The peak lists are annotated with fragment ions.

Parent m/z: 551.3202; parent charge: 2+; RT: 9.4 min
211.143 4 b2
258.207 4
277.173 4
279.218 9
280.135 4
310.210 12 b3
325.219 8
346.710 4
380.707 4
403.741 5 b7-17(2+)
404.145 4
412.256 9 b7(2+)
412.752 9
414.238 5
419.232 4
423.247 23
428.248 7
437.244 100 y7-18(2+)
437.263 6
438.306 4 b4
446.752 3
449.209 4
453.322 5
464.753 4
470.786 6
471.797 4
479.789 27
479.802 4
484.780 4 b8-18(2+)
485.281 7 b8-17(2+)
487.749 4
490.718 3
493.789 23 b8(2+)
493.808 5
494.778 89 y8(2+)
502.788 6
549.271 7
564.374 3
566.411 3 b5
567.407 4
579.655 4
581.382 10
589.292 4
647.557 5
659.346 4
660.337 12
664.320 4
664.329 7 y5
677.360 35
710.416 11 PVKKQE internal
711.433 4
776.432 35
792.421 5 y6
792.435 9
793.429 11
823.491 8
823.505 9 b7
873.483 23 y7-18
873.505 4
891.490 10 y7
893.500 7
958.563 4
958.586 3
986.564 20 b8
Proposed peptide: LPVKKQEYP
Estimated confidence: almost certain
Calculated monoisotopic mass: 1100.6230 Da; Matched intensity: 50%; Protein match: Bile salt-activated lipase (Cel, Q64285); Taxon: Mus musculus; Measured neutral mass: 1100.626 Da; Order taken from the database: Q6-E7

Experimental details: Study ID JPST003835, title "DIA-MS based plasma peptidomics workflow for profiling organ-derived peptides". Species of origin: Mus musculus. The peptides were measured without protease digestion. Instrument = timsTOF HT.